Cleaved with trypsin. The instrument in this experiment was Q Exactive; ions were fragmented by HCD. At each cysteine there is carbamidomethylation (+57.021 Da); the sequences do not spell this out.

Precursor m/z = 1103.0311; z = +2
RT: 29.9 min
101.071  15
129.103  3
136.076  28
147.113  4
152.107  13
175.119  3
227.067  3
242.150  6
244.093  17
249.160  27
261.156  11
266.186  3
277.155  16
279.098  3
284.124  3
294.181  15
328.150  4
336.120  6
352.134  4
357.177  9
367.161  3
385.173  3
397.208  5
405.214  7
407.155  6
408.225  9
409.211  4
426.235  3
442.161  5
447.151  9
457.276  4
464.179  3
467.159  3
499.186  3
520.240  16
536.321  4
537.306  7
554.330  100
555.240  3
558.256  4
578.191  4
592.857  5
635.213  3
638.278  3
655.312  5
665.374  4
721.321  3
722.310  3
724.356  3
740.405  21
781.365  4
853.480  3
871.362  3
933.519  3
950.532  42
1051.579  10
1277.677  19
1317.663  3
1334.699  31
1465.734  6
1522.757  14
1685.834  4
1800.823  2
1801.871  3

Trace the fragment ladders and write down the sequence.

The precursor at m/z 1103.0311 with charge 2+ has a neutral mass of 2204.048 Da.

The y ladder begins at 19.018 (water plus a proton) and is read from the C-terminus:
y1 147.113: +128.095 = K
y2 261.156: +114.043 = N
y? 457.276: +196.120 = a gap that may be P + V (this step gives no order)
y? 554.330: +97.054 = P
y? 853.480: +299.150 = a gap that may be L/I + W (this step gives no order)
y? 950.532: +97.052 = P
y? 1051.579: +101.047 = T
y? 1277.677: +226.098 = a gap that may be E + P (this step gives no order)
y? 1334.699: +57.022 = G
y? 1465.734: +131.035 = M
y? 1522.757: +57.023 = G
y? 1685.834: +163.077 = Y
The last y ion falls 519.22 short of MH+, which corresponds to a gap (residues unknown)

b series from the N-terminal end, starting value H+ (1.007):
b2 277.155: +276.148 = a gap that may be L/I + Y (this step gives no order)
b3 405.214: +128.059 = Q
b4 520.240: +115.026 = D
b? 871.362: +351.122 = a gap (residues unknown)

The steps fix <276.148>QDYGMG<226.098>TP<299.150>P<196.120>NK, where a mass stands for residues that they leave open.

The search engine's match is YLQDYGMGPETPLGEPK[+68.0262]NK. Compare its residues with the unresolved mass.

- YL: calculated 276.147, observed 276.148
- PE: calculated 226.095, observed 226.098
- LGE: calculated 299.148, observed 299.150
- K[+68.0262]: calculated 196.121, observed 196.120
The peptide's calculated mass is 2204.046 Da.

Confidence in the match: confident, 99%
Interpreted peaks: {"101.071": "immonium Q", "129.103": "y1-H2O", "136.076": "immonium Y", "147.113": "y1", "242.150": "int. LQ", "244.093": "int. QD", "249.160": "a2", "261.156": "y2", "266.186": "int. PK[+68.0262]-CO", "277.155": "b2", "279.098": "int. DY", "284.124": "int. GPE", "294.181": "int. PK[+68.0262]", "328.150": "int. PET", "336.120": "int. DYG", "352.134": "int. YGM", "357.177": "int. LQD", "385.173": "int. GPET", "397.208": "int. PLGE", "405.214": "b3", "407.155": "int. QDY", "408.225": "int. PK[+68.0262]N", "457.276": "y3", "464.179": "int. QDYG", "467.159": "int. DYGM", "520.240": "b4", "536.321": "y4-H2O", "537.306": "y4-NH3", "554.330": "y4", "722.310": "b6-H2O", "853.480": "y7", "871.362": "b7", "950.532": "y8", "1051.579": "y9", "1277.677": "y11", "1317.663": "y12-NH3", "1334.699": "y12", "1465.734": "y13", "1522.757": "y14", "1685.834": "y15"}